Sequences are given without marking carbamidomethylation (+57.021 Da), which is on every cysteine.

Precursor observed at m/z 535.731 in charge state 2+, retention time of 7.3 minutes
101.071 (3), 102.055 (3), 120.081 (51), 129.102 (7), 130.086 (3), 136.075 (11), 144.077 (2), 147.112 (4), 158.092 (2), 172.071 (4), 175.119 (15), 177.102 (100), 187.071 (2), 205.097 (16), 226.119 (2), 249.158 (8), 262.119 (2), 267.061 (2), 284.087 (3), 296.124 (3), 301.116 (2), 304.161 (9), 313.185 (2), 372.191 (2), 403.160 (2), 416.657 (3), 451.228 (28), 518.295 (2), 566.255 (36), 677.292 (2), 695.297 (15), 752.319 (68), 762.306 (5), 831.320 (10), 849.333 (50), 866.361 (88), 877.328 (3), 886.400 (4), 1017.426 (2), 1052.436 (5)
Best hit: GFNGEDFER (99%)
Calculated mass: 1069.4465 Da | Bond coverage: 7 of 8 | Measured neutral mass: 1069.447 Da
Ions assigned: 102.06 immonium E; 120.08 immonium F; 144.08 internal-NG-CO; 158.09 y1-NH3+; 172.07 internal-NG; 175.12 y1+; 177.10 a2+; 187.07 internal-GE; 205.10 b2+; 262.12 internal-FN; 301.12 internal-NGE; 304.16 y2+; 451.23 y3+; 566.26 y4+; 677.29 y5-H2O+; 695.30 y5+; 752.32 y6+; 849.33 y7-NH3+; 866.36 y7+

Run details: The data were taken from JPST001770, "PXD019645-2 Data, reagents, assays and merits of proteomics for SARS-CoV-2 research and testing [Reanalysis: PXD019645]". Digestion was done with trypsin. The spectra were recorded on Orbitrap Fusion Lumos.